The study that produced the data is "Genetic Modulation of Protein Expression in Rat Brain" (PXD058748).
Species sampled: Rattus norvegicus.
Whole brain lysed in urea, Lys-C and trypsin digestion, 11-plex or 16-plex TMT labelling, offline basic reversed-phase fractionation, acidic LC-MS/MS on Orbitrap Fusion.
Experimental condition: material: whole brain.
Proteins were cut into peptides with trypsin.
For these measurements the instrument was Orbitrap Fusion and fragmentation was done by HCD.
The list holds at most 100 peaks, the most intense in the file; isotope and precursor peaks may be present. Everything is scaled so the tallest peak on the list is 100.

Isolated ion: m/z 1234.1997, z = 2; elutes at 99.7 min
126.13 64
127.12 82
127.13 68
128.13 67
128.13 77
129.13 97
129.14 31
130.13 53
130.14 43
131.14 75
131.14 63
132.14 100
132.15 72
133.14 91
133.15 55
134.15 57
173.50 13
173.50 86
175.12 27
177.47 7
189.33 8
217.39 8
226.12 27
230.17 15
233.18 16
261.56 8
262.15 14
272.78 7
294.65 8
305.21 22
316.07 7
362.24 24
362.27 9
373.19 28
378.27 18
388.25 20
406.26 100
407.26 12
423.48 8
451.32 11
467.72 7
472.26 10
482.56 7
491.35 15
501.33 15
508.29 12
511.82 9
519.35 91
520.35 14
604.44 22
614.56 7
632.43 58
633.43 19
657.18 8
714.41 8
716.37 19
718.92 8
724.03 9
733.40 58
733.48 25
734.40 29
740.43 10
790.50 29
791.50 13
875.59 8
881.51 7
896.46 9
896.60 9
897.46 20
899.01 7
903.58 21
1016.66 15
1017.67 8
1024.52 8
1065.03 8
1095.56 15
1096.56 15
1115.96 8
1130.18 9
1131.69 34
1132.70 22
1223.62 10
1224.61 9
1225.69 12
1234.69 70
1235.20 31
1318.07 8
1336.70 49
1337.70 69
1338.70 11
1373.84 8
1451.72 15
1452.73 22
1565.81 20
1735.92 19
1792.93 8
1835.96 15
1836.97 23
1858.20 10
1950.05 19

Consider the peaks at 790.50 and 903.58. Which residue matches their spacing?
Spacing 113.08 -> leucine or isoleucine (L/I), residue mass 113.08.

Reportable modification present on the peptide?
Yes: a TMTpro tag on the N-terminus.

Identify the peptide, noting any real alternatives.
(+304.21)-TLLTGLLDLQAQYPQFVSR
P(correct): 0.99

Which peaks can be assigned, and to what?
{"126.13": "reporter ion", "127.12": "reporter ion", "127.13": "reporter ion", "128.13": "reporter ion", "128.13": "reporter ion", "129.13": "reporter ion", "129.14": "reporter ion", "130.13": "reporter ion", "130.14": "reporter ion", "131.14": "reporter ion", "131.14": "reporter ion", "132.14": "reporter ion", "132.15": "reporter ion", "133.14": "reporter ion", "133.15": "reporter ion", "134.15": "reporter ion", "175.12": "y1", "226.12": "internal PQ", "262.15": "y2", "305.21": "tag ion", "373.19": "internal PQF", "378.27": "a1", "406.26": "b1", "407.26": "b1 M+1", "472.26": "internal PQFV", "491.35": "a2", "501.33": "b2-H2O", "508.29": "y4", "519.35": "b2", "520.35": "b2 M+1", "604.44": "a3", "632.43": "b3", "633.43": "b3 M+1", "716.37": "y6-NH3", "733.40": "y6", "733.48": "b4", "734.40": "y6 M+1", "790.50": "b5", "791.50": "b5 M+1", "875.59": "a6", "896.46": "y7", "903.58": "b6", "1016.66": "b7", "1017.67": "b7 M+1", "1024.52": "y8", "1095.56": "y9", "1096.56": "y9 M+1", "1131.69": "b8", "1132.70": "b8 M+1", "1223.62": "y10", "1224.61": "y10 M+1", "1225.69": "precursor-NH3++", "1336.70": "y11", "1337.70": "y11 M+1", "1338.70": "y11 M+2", "1451.72": "y12", "1452.73": "y12 M+1", "1835.96": "y16", "1836.97": "y16 M+1"}